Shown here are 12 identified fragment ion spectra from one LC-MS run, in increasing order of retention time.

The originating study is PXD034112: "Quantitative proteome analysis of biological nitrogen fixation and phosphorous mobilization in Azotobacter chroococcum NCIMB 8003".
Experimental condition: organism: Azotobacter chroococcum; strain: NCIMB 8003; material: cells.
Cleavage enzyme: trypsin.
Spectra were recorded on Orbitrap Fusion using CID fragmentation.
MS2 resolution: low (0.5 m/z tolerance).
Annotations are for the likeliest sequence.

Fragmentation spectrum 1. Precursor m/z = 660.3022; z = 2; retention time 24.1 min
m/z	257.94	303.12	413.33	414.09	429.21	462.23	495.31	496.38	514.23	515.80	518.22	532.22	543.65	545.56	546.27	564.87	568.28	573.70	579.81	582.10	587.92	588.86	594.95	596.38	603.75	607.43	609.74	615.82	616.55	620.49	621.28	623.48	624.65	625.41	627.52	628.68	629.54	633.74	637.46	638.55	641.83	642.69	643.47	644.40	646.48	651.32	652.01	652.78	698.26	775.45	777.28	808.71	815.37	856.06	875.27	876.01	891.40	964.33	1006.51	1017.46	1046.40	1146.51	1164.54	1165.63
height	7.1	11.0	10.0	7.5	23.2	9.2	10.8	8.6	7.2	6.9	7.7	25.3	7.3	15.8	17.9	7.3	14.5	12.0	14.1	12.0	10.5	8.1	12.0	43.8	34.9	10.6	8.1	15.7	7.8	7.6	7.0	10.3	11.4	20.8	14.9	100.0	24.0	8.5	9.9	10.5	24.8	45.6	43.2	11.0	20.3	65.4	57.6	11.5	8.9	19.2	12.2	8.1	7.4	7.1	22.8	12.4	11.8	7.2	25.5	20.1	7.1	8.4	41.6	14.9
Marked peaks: 303.12 y2, 777.28 y6, 891.40 y7, 1006.51 y8, 596.38 y10^2+, 429.21 b5, 775.45 b8, 1017.46 b10, 1164.54 b11, 413.33 y3-18, 1146.51 b11-18, 651.32 precursor-18^2+, 1165.63 b11 isotope
Likeliest peptide: AGGKDNTMNQFH
Confidence: 99%
Other contenders: none
Error: +13.2 ppm

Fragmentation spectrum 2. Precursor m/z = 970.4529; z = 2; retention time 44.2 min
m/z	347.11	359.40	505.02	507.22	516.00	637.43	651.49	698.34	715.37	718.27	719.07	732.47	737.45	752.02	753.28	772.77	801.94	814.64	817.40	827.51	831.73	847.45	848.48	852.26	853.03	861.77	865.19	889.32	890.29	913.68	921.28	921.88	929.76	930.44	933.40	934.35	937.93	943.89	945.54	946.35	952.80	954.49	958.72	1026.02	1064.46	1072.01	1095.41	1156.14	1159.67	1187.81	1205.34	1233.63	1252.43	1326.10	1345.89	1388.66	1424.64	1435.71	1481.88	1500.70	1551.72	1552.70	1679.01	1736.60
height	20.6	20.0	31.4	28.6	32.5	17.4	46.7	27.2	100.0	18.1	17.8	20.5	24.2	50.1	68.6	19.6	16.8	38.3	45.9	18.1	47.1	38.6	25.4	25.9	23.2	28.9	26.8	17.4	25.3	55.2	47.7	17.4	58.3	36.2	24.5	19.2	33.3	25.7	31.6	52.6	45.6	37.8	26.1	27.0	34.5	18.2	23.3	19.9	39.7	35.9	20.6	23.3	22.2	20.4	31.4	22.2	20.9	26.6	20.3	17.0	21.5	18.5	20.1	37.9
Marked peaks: 505.02 y5, 732.47 y7, 847.45 y8, 1187.81 y11, 1388.66 y13, 753.28 b6, 1435.71 b12, 1736.60 b15
Likeliest peptide: C[Carbamidomethyl]FEDNSLVKDQVDADGK
Confidence: 98%
Other contenders: none
Error: +14.6 ppm

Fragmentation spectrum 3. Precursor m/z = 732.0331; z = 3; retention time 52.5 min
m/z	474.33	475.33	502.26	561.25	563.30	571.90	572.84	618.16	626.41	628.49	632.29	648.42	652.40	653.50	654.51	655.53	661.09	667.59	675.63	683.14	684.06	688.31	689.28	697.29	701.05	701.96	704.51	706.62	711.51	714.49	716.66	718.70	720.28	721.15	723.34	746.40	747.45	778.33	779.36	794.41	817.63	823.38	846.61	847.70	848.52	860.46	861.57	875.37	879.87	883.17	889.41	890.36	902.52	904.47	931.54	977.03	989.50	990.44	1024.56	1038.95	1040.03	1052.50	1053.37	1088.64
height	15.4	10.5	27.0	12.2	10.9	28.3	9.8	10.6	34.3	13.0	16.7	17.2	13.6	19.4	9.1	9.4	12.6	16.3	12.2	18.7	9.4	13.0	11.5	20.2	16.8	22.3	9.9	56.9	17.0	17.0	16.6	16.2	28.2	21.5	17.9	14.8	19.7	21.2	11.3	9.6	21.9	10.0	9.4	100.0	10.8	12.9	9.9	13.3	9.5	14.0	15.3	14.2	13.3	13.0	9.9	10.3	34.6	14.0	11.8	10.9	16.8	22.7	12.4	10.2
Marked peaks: 474.33 y4, 561.25 y5, 746.40 y7, 875.37 y8, 571.90 y11^2+, 653.50 y12^2+, 977.03 y19^2+, 889.41 b9, 1052.50 b10, 817.63 b16^2+, 632.29 y6 or b6, 1053.37 b10 isotope
Likeliest peptide: IQVAGYGEAYPVAENASNQGR
Confidence: 90%
Other contenders: none
Error: +14.8 ppm

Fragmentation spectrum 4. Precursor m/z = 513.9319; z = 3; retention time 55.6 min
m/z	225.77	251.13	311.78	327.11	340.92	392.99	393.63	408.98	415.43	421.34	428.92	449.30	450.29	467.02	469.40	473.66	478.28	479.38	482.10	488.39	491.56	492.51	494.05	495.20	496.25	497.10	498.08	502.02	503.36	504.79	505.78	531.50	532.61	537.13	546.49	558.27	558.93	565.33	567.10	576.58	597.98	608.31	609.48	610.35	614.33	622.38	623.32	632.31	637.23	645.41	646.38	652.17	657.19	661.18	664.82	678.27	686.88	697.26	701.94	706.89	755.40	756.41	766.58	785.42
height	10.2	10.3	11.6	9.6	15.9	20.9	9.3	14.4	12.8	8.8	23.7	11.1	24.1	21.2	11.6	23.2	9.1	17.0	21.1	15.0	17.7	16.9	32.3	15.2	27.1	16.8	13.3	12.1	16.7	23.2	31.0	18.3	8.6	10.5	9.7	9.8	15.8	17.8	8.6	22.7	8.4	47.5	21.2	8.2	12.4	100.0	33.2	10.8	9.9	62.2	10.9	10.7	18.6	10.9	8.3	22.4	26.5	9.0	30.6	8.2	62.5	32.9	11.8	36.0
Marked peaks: 450.29 y3, 565.33 y4, 622.38 y5, 785.42 y6, 467.02 y7^2+, 531.50 y8^2+, 645.41 y10^2+, 701.94 y11^2+, 251.13 b2, 608.31 b5, 755.40 b6, 488.39 b8^2+, 479.38 b8-18^2+ or b4, 609.48 b5 isotope, 623.32 y5 isotope, 756.41 b6 isotope
Likeliest peptide: HLLDEFYGDFRK
Confidence: 99%
Other contenders: none
Error: +14.3 ppm

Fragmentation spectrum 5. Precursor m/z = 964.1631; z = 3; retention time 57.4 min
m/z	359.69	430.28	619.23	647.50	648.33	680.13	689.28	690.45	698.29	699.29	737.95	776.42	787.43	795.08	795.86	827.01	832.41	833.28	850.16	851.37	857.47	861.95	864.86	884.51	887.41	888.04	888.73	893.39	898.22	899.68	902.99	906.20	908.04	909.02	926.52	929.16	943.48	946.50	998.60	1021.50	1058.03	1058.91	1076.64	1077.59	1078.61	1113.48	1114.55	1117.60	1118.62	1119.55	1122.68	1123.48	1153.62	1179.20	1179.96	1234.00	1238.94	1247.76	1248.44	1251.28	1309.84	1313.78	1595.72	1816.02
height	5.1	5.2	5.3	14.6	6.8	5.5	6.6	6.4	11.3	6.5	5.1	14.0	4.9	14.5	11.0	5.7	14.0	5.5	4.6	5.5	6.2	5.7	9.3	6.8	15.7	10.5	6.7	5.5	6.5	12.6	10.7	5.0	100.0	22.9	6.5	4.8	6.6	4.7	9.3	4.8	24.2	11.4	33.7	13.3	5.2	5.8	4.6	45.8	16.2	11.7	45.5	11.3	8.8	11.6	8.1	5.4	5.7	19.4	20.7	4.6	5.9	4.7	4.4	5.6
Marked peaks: 1117.60 y9, 795.08 y13^2+, 908.04 y15^2+, 1058.03 y18^2+, 1122.68 y19^2+, 1179.20 y20^2+, 1247.76 y21^2+, 832.41 y21^3+, 902.99 y23^3+, 647.50 b6, 776.42 b7, 1076.64 b10, 887.41 b16^2+, 943.48 b9-18, 648.33 b6 isotope, 1077.59 b10 isotope, 1118.62 y9 isotope
Likeliest peptide: AILVHLEGQDPEAREDPQEFQELAR
Confidence: 90%
Other contenders: none
Error: +14.4 ppm

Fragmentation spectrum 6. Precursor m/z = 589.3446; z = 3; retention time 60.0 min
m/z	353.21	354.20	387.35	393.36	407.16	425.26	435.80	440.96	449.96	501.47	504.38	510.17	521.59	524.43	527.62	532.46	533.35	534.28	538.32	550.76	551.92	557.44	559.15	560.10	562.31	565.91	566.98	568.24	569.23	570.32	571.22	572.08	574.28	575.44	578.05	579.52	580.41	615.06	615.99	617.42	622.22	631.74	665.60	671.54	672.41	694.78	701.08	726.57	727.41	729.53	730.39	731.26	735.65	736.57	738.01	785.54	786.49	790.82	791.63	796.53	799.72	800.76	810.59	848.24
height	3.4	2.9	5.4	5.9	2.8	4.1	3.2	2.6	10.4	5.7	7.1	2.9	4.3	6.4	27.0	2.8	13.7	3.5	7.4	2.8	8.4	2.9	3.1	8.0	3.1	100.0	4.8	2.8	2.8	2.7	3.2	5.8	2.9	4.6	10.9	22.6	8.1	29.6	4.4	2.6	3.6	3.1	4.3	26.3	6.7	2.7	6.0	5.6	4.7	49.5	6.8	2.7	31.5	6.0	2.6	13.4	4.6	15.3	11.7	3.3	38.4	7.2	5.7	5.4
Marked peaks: 504.38 y4, 617.42 y5, 579.52 y10^2+, 615.06 y11^2+, 735.65 y13^2+, 799.72 y14^2+, 533.35 y14^3+, 565.91 y15^3+, 425.26 b4, 538.32 b5, 671.54 y12^2+ or b13-18^2+
Likeliest peptide: APQQLAGVLDRLPPYK
Confidence: 99%
Other contenders: none
Error: +13.2 ppm

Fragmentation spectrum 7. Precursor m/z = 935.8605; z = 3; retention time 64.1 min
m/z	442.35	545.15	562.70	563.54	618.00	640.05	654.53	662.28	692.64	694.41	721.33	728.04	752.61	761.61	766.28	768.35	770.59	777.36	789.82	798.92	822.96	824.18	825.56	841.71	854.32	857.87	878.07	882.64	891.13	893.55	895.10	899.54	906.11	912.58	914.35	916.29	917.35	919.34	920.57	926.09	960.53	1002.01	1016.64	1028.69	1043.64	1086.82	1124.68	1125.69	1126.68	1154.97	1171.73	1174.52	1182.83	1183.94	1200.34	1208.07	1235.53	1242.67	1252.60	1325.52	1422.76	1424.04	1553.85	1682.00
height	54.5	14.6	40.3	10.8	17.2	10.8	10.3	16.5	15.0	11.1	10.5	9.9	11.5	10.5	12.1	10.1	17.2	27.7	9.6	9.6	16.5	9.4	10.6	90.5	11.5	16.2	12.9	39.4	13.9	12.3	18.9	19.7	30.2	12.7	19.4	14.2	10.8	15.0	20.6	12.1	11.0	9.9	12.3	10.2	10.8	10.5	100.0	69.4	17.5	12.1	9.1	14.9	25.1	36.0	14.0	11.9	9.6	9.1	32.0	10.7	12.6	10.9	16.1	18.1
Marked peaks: 442.35 y4, 770.59 y8, 899.54 y9, 1124.68 y11, 1252.60 y12, 1422.76 y14, 761.61 y15^2+, 662.28 b5, 1043.64 b9, 1171.73 b10, 692.64 b12^2+, 1553.85 b14, 777.36 b14^2+, 1682.00 b15, 841.71 b15^2+, 1182.83 b22^2+, 1125.69 y11 isotope
Likeliest peptide: YLKEQNPAVQIVGLQPQEGSAIPGIR
Confidence: 90%
Other contenders: none
Error: +14.7 ppm

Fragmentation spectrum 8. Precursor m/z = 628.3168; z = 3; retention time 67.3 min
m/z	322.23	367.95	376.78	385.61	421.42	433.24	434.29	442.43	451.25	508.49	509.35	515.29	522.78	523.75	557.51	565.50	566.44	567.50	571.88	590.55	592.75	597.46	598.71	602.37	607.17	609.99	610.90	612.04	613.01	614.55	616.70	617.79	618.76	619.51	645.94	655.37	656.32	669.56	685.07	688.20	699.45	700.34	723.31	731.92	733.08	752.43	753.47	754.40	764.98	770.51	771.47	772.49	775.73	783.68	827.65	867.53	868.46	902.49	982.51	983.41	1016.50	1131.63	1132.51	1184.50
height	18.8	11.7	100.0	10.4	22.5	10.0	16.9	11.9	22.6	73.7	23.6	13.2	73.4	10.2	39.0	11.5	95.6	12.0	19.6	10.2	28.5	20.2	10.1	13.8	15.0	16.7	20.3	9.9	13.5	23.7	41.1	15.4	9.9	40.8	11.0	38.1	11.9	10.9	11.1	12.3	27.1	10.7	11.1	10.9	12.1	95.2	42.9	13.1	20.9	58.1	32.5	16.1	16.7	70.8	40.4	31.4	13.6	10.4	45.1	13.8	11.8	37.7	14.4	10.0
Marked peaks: 322.23 y2, 421.42 y3, 508.49 y4, 655.37 y5, 752.43 y6, 867.53 y7, 434.29 y7^2+, 982.51 y8, 557.51 y9^2+, 685.07 y12^2+, 827.65 y14^2+, 515.29 b4, 699.45 b6, 770.51 b7, 451.25 b8^2+, 1016.50 b9, 1131.63 b10, 566.44 b10^2+, 731.92 b13^2+, 442.43 b8-18^2+, 509.35 y4 isotope, 656.32 y5 isotope, 700.34 b6 isotope, 753.47 y6 isotope, 771.47 b7 isotope, 868.46 y7 isotope, 983.41 y8 isotope, 1132.51 b10 isotope
Likeliest peptide: TQERLAAMDDPFSVFR
Confidence: 99%
Other contenders: none
Error: +12.9 ppm

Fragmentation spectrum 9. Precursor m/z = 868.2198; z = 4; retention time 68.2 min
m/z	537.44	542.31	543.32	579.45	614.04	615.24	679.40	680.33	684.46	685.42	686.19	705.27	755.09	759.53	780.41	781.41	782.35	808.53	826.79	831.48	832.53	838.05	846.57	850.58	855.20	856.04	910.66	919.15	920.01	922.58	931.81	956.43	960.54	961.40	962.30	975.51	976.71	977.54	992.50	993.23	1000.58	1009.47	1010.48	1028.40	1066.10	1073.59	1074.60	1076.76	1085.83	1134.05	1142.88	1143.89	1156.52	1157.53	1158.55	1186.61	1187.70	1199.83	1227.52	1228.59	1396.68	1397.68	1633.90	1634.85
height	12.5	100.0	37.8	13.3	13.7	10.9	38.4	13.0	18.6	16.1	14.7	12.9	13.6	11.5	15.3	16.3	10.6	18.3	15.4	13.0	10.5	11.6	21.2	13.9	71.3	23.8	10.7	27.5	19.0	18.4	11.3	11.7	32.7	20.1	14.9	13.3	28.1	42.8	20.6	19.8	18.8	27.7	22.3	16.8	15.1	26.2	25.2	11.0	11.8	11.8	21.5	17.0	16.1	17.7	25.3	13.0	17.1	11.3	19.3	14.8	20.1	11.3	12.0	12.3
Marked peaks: 542.31 y6, 679.40 y7, 808.53 y8, 922.58 y9, 1009.47 y10, 1156.52 y11, 1227.52 y12, 826.79 y16^2+, 855.20 y17^2+, 919.15 y18^2+, 1085.83 y21^2+, 1142.88 y22^2+, 684.46 b7, 831.48 b8, 960.54 b9, 1073.59 b10, 537.44 b10^2+, 1186.61 b11, 1633.90 b15, 1076.76 y21-18^2+, 992.50 y10-17 or y19^2+, 1028.40 y20^2+ or b29^3+, 543.32 y6 isotope, 680.33 y7 isotope, 961.40 b9 isotope, 1010.48 y10 isotope, 1228.59 y12 isotope, 1634.85 b15 isotope
Likeliest peptide: RAVAGTQFEILNDAFKGPTLIAFSNEHPGAAAR
Confidence: 99%
Other contenders: none
Error: +17.2 ppm

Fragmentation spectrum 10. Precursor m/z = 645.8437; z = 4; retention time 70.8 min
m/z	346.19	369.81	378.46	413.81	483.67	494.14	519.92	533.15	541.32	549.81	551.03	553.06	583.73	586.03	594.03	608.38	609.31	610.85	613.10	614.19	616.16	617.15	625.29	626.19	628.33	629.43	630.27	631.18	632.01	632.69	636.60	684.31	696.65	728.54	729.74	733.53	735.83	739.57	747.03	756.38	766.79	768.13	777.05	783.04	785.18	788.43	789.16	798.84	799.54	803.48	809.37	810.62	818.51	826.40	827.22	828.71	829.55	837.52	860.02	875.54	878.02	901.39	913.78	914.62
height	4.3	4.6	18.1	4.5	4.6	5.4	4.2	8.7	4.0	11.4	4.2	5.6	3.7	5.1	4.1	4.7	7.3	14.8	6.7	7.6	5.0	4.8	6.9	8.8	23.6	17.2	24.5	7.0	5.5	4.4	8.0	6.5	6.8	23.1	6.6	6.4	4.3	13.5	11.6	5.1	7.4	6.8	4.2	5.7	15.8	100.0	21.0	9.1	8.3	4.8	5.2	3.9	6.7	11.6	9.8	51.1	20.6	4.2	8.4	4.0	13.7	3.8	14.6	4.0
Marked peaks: 728.54 y12^2+, 785.18 y13^2+, 828.71 y14^2+, 878.02 y15^2+, 788.43 y20^3+, 494.14 b4, 608.38 b5, 826.40 b7, 913.78 y16^2+ or y8
Likeliest peptide: AM[Oxidation]FQNM[Oxidation]AVSLFEHELIKTTLPK
Confidence: 90%
Other contenders: none
Error: +12.7 ppm

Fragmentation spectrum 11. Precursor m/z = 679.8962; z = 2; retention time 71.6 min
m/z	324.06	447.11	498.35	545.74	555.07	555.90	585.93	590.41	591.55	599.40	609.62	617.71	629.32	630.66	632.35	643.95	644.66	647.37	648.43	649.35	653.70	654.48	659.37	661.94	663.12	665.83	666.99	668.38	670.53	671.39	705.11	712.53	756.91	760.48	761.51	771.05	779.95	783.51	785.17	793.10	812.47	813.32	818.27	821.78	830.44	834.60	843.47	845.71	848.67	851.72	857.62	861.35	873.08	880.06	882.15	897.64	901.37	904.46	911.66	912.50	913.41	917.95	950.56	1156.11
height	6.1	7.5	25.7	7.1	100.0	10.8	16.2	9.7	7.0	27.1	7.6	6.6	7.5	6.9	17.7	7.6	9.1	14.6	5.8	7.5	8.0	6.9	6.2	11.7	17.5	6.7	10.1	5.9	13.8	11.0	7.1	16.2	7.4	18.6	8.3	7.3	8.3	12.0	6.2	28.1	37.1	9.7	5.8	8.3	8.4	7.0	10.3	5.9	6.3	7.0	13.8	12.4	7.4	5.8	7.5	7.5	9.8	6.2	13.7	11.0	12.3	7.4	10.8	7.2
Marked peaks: 498.35 y4, 599.40 y5, 712.53 y6, 783.51 y7, 555.07 y10^2+, 447.11 b4, 647.37 b6, 760.48 b7, 861.35 b8, 629.32 b6-18, 843.47 b8-18, 648.43 b6 isotope, 761.51 b7 isotope
Likeliest peptide: YSPVEALTPLIR
Confidence: 99%
Other contenders: none
Error: +12.7 ppm

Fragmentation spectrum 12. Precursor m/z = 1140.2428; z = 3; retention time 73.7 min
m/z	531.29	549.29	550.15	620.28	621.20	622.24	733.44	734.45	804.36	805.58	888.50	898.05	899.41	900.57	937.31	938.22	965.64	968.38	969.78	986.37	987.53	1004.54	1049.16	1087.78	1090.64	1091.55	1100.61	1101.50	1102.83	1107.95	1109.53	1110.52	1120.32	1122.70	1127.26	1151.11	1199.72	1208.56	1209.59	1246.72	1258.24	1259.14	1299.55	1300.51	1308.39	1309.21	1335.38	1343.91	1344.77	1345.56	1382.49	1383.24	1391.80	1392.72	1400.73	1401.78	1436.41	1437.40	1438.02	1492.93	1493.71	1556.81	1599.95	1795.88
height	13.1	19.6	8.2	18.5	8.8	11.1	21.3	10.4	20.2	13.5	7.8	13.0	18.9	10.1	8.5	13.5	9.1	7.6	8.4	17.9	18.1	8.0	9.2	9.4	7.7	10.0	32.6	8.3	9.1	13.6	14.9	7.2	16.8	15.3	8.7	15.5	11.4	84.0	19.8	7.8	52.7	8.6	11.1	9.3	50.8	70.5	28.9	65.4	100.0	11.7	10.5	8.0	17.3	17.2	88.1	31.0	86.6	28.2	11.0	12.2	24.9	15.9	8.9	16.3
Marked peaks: 531.29 y5, 899.41 y9, 1382.49 y14, 937.31 y18^2+, 1208.56 y23^2+, 1308.39 y25^2+, 1343.91 y26^2+, 549.29 b4, 620.28 b5, 733.44 b6, 804.36 b7, 1004.54 b9, 968.38 b17^2+, 1309.21 b24^2+, 888.50 b8-17, 987.53 b9-17, 1087.78 b19^2+ or y11, 550.15 b4 isotope, 621.20 b5 isotope, 734.45 b6 isotope, 900.57 y9 isotope
Likeliest peptide: C[Carbamidomethyl]M[Oxidation]QLALATVDTPIDYLNTHGTSTPVGDLAEAK
Confidence: 90%
Other contenders: none
Error: +18.5 ppm